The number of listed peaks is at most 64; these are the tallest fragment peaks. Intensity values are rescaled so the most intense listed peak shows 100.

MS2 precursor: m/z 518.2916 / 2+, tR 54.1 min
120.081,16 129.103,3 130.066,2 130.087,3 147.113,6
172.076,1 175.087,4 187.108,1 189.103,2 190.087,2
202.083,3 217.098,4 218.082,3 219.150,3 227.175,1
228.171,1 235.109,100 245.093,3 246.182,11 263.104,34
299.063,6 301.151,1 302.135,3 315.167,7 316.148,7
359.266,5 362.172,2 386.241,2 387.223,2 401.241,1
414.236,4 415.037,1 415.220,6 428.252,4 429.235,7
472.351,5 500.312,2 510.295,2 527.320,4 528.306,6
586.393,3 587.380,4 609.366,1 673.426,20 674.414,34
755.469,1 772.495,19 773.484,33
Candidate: DFVSN[+0.9840]LIVK
Confidence: near certain
Formula: C48H78N10O15 | Mass error: +3.7 ppm | Matched intensity: 71% | Taxon: Homo sapiens | Observed mass: 1034.569 Da
Labelled peaks: 235.109 is a2, 263.104 is b2, 674.414 is y6, 773.484 is y7, 120.081 is Imm-F, 246.182 is y2, 429.235 is int. SN[+0.9840]LI, 415.220 is int. VSN[+0.9840]L, 147.113 is y1, 359.266 is y3, 472.351 is y4, 587.380 is y5, 302.135 is int. VSN[+0.9840], 245.093 is b2-H2O, 130.087 is y1-NH3, 129.103 is y1-H2O, 362.172 is b3, 755.469 is y7-H2O, 187.108 is int. VS, 228.171 is y2-H2O, 227.175 is int. LI

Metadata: Biological source: Homo sapiens. The proteins were cleaved with trypsin. Peptides were fragmented with HCD.